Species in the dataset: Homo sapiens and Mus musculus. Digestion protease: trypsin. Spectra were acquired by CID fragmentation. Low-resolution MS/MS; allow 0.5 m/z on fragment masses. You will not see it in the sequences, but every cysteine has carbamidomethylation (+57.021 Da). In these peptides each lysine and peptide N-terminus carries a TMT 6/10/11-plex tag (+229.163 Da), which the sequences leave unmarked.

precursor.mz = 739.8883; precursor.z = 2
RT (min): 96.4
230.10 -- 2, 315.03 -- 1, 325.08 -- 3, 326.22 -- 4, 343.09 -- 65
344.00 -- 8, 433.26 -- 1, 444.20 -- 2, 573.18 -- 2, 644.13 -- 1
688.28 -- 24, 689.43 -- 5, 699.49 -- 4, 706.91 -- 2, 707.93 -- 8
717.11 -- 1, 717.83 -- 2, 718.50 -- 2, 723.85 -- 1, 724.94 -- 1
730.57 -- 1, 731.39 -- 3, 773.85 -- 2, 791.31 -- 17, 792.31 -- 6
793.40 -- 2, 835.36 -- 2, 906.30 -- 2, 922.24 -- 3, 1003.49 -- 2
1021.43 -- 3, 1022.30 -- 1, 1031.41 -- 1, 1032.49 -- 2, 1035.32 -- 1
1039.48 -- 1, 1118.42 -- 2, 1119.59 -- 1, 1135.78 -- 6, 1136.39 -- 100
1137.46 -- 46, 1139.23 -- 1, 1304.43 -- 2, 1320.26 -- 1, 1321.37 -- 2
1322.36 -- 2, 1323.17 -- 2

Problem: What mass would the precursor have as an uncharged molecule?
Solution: 1477.762 Da, the result of (m/z minus 1.00728) times 2.

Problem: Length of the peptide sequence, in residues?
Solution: The peptide has 11 residues.

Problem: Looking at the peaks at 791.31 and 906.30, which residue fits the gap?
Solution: Gap of 114.99 observed, consistent with residue mass 115.03 for aspartate (D).

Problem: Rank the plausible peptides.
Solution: ITEDFSVDPAR (99%)

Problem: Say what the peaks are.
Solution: 791.31 -> y(7), 906.30 -> y(8), 1136.39 -> y(10), 573.18 -> b(3), 688.28 -> b(4), 835.36 -> b(5), 922.24 -> b(6), 1021.43 -> b(7), 325.08 -> y(3)-18, 1003.49 -> b(7)-18, 343.09 -> y(3) or b(1), 689.43 -> b(4) M+1, 792.31 -> y(7) M+1, 1022.30 -> b(7) M+1, 1137.46 -> y(10) M+1

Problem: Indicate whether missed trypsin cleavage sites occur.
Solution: No missed cleavages.

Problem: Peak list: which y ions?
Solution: y7, y8 and y10.

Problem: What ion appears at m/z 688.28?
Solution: The signal at m/z 688.28 corresponds to b(4), namely the first 4 residues (ITED), charge 1+.